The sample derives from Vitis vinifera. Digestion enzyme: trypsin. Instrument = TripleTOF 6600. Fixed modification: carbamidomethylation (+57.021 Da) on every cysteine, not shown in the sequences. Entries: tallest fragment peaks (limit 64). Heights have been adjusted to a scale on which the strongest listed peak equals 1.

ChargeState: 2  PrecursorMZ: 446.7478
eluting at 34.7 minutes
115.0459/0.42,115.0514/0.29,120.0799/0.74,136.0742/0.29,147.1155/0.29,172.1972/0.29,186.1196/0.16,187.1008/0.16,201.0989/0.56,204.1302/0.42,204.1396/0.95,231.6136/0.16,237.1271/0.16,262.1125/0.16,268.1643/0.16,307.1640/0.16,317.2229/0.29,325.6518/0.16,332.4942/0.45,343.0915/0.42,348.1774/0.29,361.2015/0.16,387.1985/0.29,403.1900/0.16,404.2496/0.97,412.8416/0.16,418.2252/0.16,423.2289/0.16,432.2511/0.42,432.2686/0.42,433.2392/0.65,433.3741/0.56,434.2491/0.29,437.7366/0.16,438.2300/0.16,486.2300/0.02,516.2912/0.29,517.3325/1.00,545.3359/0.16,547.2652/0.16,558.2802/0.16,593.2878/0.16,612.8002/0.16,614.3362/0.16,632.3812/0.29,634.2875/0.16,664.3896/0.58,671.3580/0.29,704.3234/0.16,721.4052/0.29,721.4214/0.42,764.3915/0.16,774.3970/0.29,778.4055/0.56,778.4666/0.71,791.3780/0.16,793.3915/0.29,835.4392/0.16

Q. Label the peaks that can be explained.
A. 147.1155 (y1 +K), 204.1302 (y2 +G), 317.2229 (y3 +I), 404.2496 (y4 +S), 517.3325 (y5 +L), 664.3896 (y6 +F), 721.4214 (y7 +G), 361.2015 (y7++), 778.4666 (y8 +G), 835.4392 (y9 +G), 418.2252 (y9++), 115.0514 (b2 +GG), 186.1196 (y2-H2O), 187.1008 (y2-NH3), 558.2802 (b7-H2O), 671.3580 (b8-H2O), 437.7366 (parent-H2O++), 438.2300 (parent-NH3++), 262.1125 (internal GGF), 120.0799 (Imm-F)

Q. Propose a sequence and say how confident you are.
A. GGGGFLSIGK
Match confidence: confident, 99%

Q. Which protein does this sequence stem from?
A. Aspartyl protease family protein (VvCHDp000181_6, A0A438HRU0), residues 289 to 298; it is shared, with other genes numbering 4.

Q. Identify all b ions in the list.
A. b2.